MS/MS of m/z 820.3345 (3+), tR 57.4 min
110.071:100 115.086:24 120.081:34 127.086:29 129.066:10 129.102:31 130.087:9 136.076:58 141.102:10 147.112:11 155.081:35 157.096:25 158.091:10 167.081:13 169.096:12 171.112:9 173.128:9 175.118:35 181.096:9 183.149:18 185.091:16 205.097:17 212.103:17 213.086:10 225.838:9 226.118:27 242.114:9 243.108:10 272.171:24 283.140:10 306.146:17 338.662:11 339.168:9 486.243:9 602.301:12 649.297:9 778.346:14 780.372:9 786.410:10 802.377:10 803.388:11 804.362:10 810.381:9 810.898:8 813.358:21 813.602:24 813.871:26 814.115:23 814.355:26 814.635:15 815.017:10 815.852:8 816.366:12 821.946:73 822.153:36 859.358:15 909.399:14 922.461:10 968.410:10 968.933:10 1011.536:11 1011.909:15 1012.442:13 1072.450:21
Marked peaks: y1 +R 175.118 | y4 +HSS 486.243 | y5 +Y 649.297 | y6 +E 778.346 | y7 +M 909.399 | y8 +Y 1072.450 | y14++ 815.852 | y15++ +S 859.358 | y17++ +SM 968.410 | y18++ +S 1011.909 | b2 +FG 205.097 | b3 +T 306.146 | y1-NH3 158.091 | imm(H) 110.071 | imm(F) 120.081 | imm(Y) 136.076
Top hit: FGTMSSMSGADDTVYMEYHSSR [firm]
Modified residues: none
Elemental formula: C102H151N27O38S3
Error: -2.4 ppm
Backbone bonds with an ion: 12 of 21
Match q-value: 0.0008
From protein: General transcription and DNA repair factor IIH helicase/translocase subunit XPB (ERCC3, P19447)
Organism: Homo sapiens
Order not shown by the fragments: F1-G2, S6-M7, G9-V14, H19-S21

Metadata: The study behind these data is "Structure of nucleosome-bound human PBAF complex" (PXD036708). The sample analysed here came from Homo sapiens. Sample details: strain: Expi293F; material: purified recombinant PBAF complex bound to acetylated nucleosome; treatment: DSS cross-linking with ADP-BeF3. Protease: trypsin. For these measurements the instrument was Q Exactive and fragmentation was done by HCD.